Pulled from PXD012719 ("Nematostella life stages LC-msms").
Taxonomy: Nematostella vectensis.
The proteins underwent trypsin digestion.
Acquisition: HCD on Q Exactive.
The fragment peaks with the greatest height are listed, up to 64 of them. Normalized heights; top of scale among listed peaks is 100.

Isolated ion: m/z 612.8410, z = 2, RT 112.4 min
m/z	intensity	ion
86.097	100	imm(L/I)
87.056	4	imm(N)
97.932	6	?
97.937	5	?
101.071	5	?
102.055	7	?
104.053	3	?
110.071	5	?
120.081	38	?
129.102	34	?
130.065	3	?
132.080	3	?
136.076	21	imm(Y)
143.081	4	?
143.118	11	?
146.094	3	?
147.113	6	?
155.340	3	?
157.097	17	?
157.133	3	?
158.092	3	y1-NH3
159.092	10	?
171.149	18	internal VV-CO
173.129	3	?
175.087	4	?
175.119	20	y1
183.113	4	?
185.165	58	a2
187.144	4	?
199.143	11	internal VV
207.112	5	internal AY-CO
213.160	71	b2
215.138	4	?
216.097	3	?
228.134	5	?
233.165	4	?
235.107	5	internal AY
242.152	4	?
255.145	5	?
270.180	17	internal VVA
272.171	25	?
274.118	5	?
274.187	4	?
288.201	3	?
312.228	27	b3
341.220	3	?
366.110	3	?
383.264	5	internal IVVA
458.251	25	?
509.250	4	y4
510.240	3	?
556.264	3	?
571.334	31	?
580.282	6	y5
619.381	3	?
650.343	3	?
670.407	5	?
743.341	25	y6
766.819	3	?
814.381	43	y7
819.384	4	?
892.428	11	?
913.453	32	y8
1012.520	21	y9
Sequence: VIVVAYANYGR
Confidence in the match: 99%
Other contenders: none close
Elemental formula: C57H89N15O15 | Calculated mass: 1223.6663 Da | Intensity explained: 59% | Bonds covered: 7 of 10 | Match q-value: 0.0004 | Neutral mass: 1223.667 Da